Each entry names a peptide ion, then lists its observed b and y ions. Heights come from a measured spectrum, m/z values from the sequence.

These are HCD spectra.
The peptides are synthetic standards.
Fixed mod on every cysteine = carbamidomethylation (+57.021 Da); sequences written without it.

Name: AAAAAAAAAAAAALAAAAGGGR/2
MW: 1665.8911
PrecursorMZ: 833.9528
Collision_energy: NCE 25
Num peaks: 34
175.119 6 y1+
214.119 9 b3+
232.140 5 y2+
285.156 23 b4+
289.162 8 y3+
346.183 29 y4+
356.193 42 b5+
417.220 31 y5+
427.230 66 b6+
488.258 38 y6+
498.267 89 b7+
559.295 65 y7+
569.304 100 b8+
630.332 64 y8+
640.341 100 b9+
656.360 2 y17++
711.378 91 b10+
743.416 53 y9+
782.416 72 b11+
814.453 74 y10+
853.453 48 b12+
885.490 85 y11+
924.490 35 b13+
956.527 86 y12+
1027.564 86 y13+
1037.574 26 b14+
1098.601 69 y14+
1108.611 18 b15+
1169.639 47 y15+
1179.648 8 b16+
1240.676 35 y16+
1250.685 5 b17+
1311.713 20 y17+
1382.750 7 y18+

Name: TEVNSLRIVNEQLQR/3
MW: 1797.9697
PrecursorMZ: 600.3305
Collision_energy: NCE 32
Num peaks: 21
175.119 4 y1+
231.098 34 b2+
303.178 2 y2+
330.166 2 b3+
400.717 3 b7++
416.262 3 y3+
457.259 1 b8++
544.320 5 y4+
578.333 3 y9++
634.875 6 y10++
673.363 3 y5+
678.391 16 y11++
735.413 57 y12++
784.947 100 y13++
787.406 9 y6+
800.426 1 b7+
849.468 10 y14++
886.474 2 y7+
913.510 2 b8+
999.558 2 y8+
1012.579 1 b9+

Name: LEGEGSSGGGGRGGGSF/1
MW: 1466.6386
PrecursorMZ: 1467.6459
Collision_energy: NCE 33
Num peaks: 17
243.134 4 b2+
424.183 3 y5+
429.198 4 b4+
580.284 5 y6+
637.305 6 y7+
694.327 8 y8+
751.348 11 y9+
808.370 14 y10+
895.402 12 y11+
982.434 6 y12+
1039.455 75 y13+
1044.470 33 b12+
1101.492 6 b13+
1158.513 6 b14+
1215.535 4 b15+
1225.519 100 y15+
1302.567 18 b16+

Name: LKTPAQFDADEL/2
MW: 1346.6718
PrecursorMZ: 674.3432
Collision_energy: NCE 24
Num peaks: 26
132.102 47 y1+
242.186 100 b2+
261.145 32 y2+
343.234 66 b3+
376.171 19 y3+
440.287 4 b4+
447.209 12 y4+
451.243 7 b8++
486.761 4 b9++
511.324 19 b5+
544.275 39 b10++
562.235 16 y5+
608.796 100 b11++
617.801 5 y11++
639.382 45 b6+
709.304 38 y6+
786.451 34 b7+
837.362 15 y7+
901.478 27 b8+
908.400 5 y8+
972.515 32 b9+
1005.452 53 y9+
1087.542 85 b10+
1106.500 53 y10+
1216.584 62 b11+
1234.595 9 y11+

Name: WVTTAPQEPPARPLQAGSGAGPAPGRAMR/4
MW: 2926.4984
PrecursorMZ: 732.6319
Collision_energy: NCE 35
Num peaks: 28
175.119 35 y1+
286.155 15 b2+
344.190 5 y6++
377.197 4 y3+
387.203 5 b3+
456.745 8 y9++
559.287 6 b5+
628.320 5 y14++
672.362 94 y21+++
715.376 14 y22+++
716.373 4 b13++
758.062 8 y23+++
784.399 8 b7+
790.413 100 y24+++
797.418 19 y17++
814.092 15 y25+++
847.775 7 y26+++
855.462 6 y8+
875.468 6 y18++
881.458 22 y27+++
912.483 5 y9+
913.441 6 b8+
959.513 10 y20++
1008.039 28 y21++
1008.518 35 b20++
1107.547 10 b10+
1184.595 5 y13+
1185.116 7 y24++

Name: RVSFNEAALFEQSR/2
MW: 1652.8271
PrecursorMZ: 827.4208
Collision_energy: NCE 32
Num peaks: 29
175.119 93 y1+
256.177 11 b2+
262.151 17 y2+
343.209 8 b3+
390.210 100 y3+
402.704 17 b7++
438.222 21 b8++
490.277 10 b4+
494.764 10 b9++
519.252 15 y4+
568.298 4 b10++
604.320 17 b5+
666.321 22 y5+
733.363 61 b6+
779.405 22 y6+
804.400 39 b7+
850.442 27 y7+
875.437 79 b8+
921.479 82 y8+
988.521 81 b9+
1050.521 21 y9+
1135.589 49 b10+
1164.564 24 y10+
1264.632 75 b11+
1311.633 16 y11+
1392.691 17 b12+
1398.665 48 y12+
1479.723 20 b13+
1497.733 47 y13+

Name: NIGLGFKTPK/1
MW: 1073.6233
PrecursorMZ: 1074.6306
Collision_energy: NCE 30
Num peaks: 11
147.113 5 y1+
228.134 17 b2+
244.166 6 y2+
285.156 11 b3+
345.213 7 y3+
473.308 10 y4+
602.330 13 b6+
677.398 14 y6+
730.425 14 b7+
831.472 100 b8+
847.504 11 y8+

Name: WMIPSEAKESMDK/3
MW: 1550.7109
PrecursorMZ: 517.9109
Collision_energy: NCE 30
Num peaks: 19
147.113 8 y1+
262.140 3 y2+
318.127 13 b2+
369.179 2 y6++
393.180 1 y3+
404.697 7 y7++
431.211 1 b3+
469.218 1 y8++
480.212 4 y4+
512.734 7 y9++
561.261 100 y10++
609.255 7 y5+
617.803 26 y11++
683.323 7 y12++
737.350 5 y6+
808.387 6 y7+
937.430 5 y8+
1024.462 10 y9+
1121.514 17 y10+

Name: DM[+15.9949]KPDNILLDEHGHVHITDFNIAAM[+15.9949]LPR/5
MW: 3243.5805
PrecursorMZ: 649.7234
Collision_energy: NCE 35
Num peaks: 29
175.119 28 y1+
193.132 3 y3++
263.070 26 b2+
266.649 4 y4++
272.172 30 y2+
302.168 10 y5++
337.686 4 y6++
385.256 32 y3+
391.165 7 b3+
532.291 40 y4+
586.287 6 b10++
603.328 100 y5+
623.297 9 b16+++
674.365 62 y6+
694.674 6 b18+++
717.287 10 b6+
719.338 4 b12++
730.357 4 y19+++
733.016 38 b19+++
782.039 11 b20+++
787.449 6 y7+
816.378 5 b14++
820.053 38 b21+++
830.371 9 b7+
843.441 4 y22+++
865.912 8 b15++
904.467 11 y16++
934.441 10 b16++
1099.021 6 b19++

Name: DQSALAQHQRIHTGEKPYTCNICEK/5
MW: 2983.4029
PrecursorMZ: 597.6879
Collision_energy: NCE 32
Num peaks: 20
147.113 71 y1+
244.093 100 b2+
276.155 15 y2+
436.186 64 y3+
549.270 26 y4+
586.283 17 b6+
592.757 39 y9++
663.313 51 y5+
669.324 23 y16+++
712.010 41 y17+++
714.342 65 b7+
757.697 64 y18+++
800.361 45 y13++
800.383 45 y19+++
812.721 21 b21+++
823.344 51 y6+
824.062 73 y20+++
861.757 40 y21+++
924.391 51 y7+
1184.507 30 y9+

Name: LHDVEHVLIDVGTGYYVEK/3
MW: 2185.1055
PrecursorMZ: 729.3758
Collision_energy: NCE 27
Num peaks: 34
147.113 27 y1+
251.150 40 b2+
276.155 8 y2+
366.177 61 b3+
375.224 8 y3+
415.711 85 b7++
465.246 7 b4+
472.253 68 b8++
528.795 22 b9++
538.287 8 y4+
586.309 100 b10++
594.288 9 b5+
635.843 21 b11++
664.354 15 b12++
701.350 18 y5+
714.878 7 b13++
728.390 6 y13++
731.347 28 b6+
758.372 31 y6+
824.920 6 b15++
830.416 21 b7+
859.420 28 y7+
861.441 9 y15++
906.452 8 b16++
910.975 6 y16++
916.441 84 y8+
943.500 18 b8+
968.489 26 y17++
1015.509 28 y9+
1037.018 8 y18++
1130.536 40 y10+
1171.611 12 b10+
1243.620 38 y11+
1356.705 19 y12+

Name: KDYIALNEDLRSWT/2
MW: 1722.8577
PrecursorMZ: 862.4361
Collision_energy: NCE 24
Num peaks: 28
120.066 1 y1+
244.129 46 b2+
306.145 5 y2+
393.177 5 y3+
407.193 30 b3+
520.277 53 b4+
549.278 19 y4+
591.314 42 b5+
662.362 88 y5+
666.351 30 b11++
704.398 44 b6+
709.867 23 b12++
740.875 2 y12++
777.389 22 y6+
802.907 100 b13++
818.441 8 b7+
906.432 24 y7+
947.483 9 b8+
1020.474 68 y8+
1062.510 43 b9+
1133.559 57 y9+
1175.594 6 b10+
1204.596 92 y10+
1317.680 20 y11+
1331.695 5 b11+
1418.727 2 b12+
1480.743 20 y12+
1595.770 24 y13+